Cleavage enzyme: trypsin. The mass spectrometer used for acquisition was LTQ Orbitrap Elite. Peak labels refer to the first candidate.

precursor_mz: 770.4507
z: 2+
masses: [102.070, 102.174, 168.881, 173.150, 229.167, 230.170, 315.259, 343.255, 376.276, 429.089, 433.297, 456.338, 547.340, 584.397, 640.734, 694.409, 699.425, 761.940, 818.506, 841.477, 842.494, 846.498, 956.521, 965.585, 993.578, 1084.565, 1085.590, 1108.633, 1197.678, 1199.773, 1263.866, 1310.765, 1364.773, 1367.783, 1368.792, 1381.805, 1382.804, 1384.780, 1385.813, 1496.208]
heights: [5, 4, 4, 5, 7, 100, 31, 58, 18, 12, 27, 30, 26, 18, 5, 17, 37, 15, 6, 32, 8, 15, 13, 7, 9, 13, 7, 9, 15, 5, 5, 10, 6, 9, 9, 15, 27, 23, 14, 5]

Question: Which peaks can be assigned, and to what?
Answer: {"whole tag": 230.170, "b1": 343.255, "b4": 699.425, "y5": 841.477, "a1": 315.259, "b2": 456.338, "y2": 433.297, "y3": 547.340, "y1": 376.276, "b3": 584.397, "y4": 694.409, "b5": 846.498, "p-NH3(2+)": 761.940, "y7": 1084.565}

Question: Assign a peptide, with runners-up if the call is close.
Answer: [+229.1629]-LLQDFFNGK[+229.1629]
Estimated probability: 0.99